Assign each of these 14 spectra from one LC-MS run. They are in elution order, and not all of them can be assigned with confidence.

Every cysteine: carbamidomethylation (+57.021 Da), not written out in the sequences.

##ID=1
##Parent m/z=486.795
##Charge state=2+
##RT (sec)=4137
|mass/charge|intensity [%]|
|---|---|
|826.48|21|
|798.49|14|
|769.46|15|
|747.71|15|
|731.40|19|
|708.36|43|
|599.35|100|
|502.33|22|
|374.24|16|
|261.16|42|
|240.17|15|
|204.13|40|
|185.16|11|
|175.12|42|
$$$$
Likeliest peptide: unassigned

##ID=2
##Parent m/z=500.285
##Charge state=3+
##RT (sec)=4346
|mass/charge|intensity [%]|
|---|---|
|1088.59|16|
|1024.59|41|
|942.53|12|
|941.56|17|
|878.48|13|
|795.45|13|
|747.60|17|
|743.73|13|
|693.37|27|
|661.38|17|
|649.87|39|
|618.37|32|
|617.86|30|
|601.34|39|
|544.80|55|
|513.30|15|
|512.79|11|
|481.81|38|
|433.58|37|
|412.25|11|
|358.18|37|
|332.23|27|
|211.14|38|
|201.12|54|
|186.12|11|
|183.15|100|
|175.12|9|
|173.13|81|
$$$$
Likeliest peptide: ISPIM(+15.99)IQRPDGKK
Estimated probability: 40%
Assigned peaks: 332.23 -> y3+; 941.56 -> y8+; 1088.59 -> y9+; 544.80 -> y9++; 601.34 -> y10++; 649.87 -> y11++; 433.58 -> y11+++; 693.37 -> y12++; 201.12 -> b2+; 1024.59 -> y9-CH4SO+; 617.86 -> y11-CH4SO++; 661.38 -> y12-CH4SO++; 173.13 -> a2+; 183.15 -> PI-CO internal; 186.12 -> GK internal; 211.14 -> PI internal; 358.18 -> PIM(+15.99) internal; 618.37 -> y11-CH4SO++ isotope

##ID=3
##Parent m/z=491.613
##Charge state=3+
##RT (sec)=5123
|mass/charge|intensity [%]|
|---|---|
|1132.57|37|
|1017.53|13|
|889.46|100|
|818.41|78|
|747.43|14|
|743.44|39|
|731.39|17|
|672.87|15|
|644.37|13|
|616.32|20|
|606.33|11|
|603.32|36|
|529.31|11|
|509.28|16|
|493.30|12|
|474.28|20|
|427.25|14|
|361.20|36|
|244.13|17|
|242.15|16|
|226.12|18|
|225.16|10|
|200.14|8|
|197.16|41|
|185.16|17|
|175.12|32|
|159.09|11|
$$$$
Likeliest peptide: none found

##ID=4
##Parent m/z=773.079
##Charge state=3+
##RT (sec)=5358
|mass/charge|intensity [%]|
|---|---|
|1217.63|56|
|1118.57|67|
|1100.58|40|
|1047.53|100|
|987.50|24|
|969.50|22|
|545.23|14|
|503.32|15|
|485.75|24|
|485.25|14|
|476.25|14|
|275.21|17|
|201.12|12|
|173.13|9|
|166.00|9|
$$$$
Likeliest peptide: none found

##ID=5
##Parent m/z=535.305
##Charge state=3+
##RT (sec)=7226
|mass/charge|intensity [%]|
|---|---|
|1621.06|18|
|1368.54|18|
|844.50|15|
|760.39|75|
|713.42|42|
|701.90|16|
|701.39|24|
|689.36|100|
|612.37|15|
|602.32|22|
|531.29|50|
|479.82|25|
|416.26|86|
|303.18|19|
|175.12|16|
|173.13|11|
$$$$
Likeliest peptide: KSVLTTTIASADLGGR(+14.02)
Estimated probability: 35%
Assigned peaks: 303.18 -> y3+; 416.26 -> y4+; 531.29 -> y5+; 602.32 -> y6+; 689.36 -> y7+; 760.39 -> y8+; 612.37 -> b6-H2O+; 713.42 -> b7-H2O+

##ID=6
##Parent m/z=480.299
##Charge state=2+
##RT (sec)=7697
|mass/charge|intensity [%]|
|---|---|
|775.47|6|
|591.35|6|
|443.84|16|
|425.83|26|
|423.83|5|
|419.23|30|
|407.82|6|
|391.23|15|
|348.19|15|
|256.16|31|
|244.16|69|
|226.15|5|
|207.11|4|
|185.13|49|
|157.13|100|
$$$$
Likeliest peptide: AIALAYLPK
Estimated probability: 99%
Assigned peaks: 244.16 -> y2+; 591.35 -> y5+; 775.47 -> y7+; 185.13 -> b2+; 256.16 -> b3+; 226.15 -> y2-H2O+; 157.13 -> a2+; 348.19 -> LAY internal; 419.23 -> ALAY internal

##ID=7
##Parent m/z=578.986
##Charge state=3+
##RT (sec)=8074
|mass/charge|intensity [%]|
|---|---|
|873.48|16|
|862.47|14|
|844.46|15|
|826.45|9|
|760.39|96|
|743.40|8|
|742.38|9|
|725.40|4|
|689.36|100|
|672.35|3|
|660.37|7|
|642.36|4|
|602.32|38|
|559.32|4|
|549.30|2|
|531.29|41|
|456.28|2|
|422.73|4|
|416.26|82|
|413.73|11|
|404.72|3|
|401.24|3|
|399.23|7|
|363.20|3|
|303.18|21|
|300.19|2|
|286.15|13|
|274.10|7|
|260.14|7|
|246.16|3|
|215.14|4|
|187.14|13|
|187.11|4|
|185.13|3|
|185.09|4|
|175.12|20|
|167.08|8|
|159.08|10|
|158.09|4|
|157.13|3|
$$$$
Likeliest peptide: MKSVLTTTIASADLGGR(+14.02)
Estimated probability: 85%
Assigned peaks: 246.16 -> y2+; 303.18 -> y3+; 416.26 -> y4+; 531.29 -> y5+; 602.32 -> y6+; 689.36 -> y7+; 760.39 -> y8+; 873.48 -> y9+; 260.14 -> b2+; 559.32 -> b5+; 660.37 -> b6+; 862.47 -> b8+; 286.15 -> y3-NH3+; 399.23 -> y4-NH3+; 742.38 -> y8-H2O+; 642.36 -> b6-H2O+; 844.46 -> b8-H2O+; 422.73 -> b8-H2O++; 157.13 -> IA-CO internal; 159.08 -> AS internal; 185.13 -> IA internal; 187.11 -> SV internal; 187.14 -> LT-CO internal; 215.14 -> LT internal; 274.10 -> SAD internal; 300.19 -> SVL internal; 401.24 -> SVLT internal

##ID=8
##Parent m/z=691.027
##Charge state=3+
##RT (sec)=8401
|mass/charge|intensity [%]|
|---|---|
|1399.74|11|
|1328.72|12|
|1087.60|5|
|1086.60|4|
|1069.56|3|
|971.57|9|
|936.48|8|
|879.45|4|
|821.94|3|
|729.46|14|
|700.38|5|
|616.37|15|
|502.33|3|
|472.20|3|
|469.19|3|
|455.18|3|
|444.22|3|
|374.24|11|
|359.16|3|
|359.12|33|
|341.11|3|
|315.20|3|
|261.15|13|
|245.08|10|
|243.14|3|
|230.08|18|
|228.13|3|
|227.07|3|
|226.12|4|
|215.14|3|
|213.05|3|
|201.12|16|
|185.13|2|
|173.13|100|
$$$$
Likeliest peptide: unidentified

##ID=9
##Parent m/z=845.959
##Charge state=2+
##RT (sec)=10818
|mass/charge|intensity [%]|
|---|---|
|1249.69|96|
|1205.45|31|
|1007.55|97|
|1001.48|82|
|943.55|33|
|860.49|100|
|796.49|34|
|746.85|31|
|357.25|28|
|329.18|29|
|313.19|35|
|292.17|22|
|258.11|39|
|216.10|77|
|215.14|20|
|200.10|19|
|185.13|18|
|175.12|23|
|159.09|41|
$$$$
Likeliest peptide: IAQEEIFGPVM(+15.99)SIIK
Estimated probability: 35%
Assigned peaks: 860.49 -> y8+; 1007.55 -> y9+; 1249.69 -> y11+; 185.13 -> b2+; 313.19 -> b3+; 796.49 -> y8-CH4SO+; 200.10 -> AQ internal; 258.11 -> QE internal

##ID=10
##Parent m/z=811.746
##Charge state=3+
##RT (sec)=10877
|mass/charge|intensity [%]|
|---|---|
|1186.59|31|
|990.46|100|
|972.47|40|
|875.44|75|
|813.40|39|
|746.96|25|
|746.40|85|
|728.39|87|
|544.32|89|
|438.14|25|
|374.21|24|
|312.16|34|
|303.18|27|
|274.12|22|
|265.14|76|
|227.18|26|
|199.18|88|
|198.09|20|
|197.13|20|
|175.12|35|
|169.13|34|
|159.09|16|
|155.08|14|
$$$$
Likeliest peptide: LINYCLVVGGTGPVDEW(+15.99)GIAGAR
Estimated probability: 40%
Assigned peaks: 175.12 -> y1+; 303.18 -> y3+; 374.21 -> y4+; 544.32 -> y6+; 746.40 -> y7+; 875.44 -> y8+; 990.46 -> y9+; 1186.59 -> y11+; 227.18 -> b2+; 972.47 -> y9-H2O+; 199.18 -> a2+; 155.08 -> GP internal; 169.13 -> PV-CO internal; 197.13 -> PV internal; 274.12 -> CL internal; 312.16 -> PVD internal; 438.14 -> NYC internal; 159.09 -> immonium W

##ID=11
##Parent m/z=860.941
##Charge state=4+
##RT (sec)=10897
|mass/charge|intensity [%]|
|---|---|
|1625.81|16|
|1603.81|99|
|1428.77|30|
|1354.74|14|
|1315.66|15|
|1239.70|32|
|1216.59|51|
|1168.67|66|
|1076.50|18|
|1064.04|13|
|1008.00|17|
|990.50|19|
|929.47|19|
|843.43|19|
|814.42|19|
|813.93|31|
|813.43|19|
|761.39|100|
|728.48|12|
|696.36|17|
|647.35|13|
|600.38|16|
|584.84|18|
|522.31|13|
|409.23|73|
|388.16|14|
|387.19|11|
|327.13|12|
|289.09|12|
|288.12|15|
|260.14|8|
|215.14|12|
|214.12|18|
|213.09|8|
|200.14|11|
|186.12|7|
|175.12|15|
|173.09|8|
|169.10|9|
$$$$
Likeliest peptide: no reliable match

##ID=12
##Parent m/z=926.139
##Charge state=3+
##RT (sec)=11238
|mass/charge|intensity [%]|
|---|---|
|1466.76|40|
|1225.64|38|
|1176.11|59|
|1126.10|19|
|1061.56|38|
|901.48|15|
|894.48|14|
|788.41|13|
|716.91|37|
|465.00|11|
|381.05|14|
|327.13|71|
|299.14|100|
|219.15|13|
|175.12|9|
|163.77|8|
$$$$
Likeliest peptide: not identified

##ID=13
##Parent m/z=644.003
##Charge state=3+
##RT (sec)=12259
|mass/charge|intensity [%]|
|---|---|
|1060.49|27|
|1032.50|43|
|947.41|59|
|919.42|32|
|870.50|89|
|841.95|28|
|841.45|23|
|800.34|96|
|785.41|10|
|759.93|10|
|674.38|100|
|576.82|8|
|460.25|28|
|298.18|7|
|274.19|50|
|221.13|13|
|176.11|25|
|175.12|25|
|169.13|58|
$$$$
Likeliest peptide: FTIDVSDFIPVTLGEVR and a sodium ion in place of a proton (+21.982 Da), position not fixed by the fragments
Estimated probability: 90%
Assigned peaks: 175.12 -> y1+; 274.19 -> y2+; 460.25 -> y4+; 674.38 -> y6+; 870.50 -> y8+; 841.45 -> y15++; 800.34 -> b7+; 947.41 -> b8+; 1060.49 -> b9+; 221.13 -> a2+; 919.42 -> a8+; 1032.50 -> a9+; 298.18 -> PVT internal; 841.95 -> y15++ isotope

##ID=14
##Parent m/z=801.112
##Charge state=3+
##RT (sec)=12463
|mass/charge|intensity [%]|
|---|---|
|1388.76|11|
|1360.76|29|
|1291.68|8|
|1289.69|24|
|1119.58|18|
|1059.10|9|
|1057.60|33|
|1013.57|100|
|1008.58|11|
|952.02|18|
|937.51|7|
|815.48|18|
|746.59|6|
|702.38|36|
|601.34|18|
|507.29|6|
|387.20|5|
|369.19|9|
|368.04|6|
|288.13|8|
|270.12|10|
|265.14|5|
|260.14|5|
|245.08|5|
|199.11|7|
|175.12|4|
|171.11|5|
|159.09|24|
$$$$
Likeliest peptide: WTVINALELGVAVPTITAAVNAR with a sodium ion in place of a proton (+21.982 Da); the site is not settled
Estimated probability: 40%
Assigned peaks: 175.12 -> y1+; 601.34 -> y6+; 702.38 -> y7+; 815.48 -> y8+; 1013.57 -> y10+; 507.29 -> y10++; 1057.60 -> y21++; 288.13 -> b2+; 387.20 -> b3+; 1119.58 -> b10+; 1289.69 -> b12+; 1388.76 -> b13+; 270.12 -> b2-H2O+; 369.19 -> b3-H2O+; 260.14 -> a2+; 1360.76 -> a13+; 171.11 -> LG internal; 199.11 -> PT internal; 159.09 -> immonium W

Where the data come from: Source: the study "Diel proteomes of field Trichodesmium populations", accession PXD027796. Hand-picked colonies rinsed in filtered seawater, collected on 0.2 µm filters and flash frozen; SDS protein extraction, tube-gel trypsin digestion; 4 h C18 nanoLC gradient on a Q Exactive HF, MS1 m/z 380-1280, data-dependent acquisition. The peptides result from digestion with trypsin. Instrument for these spectra: Q Exactive HF.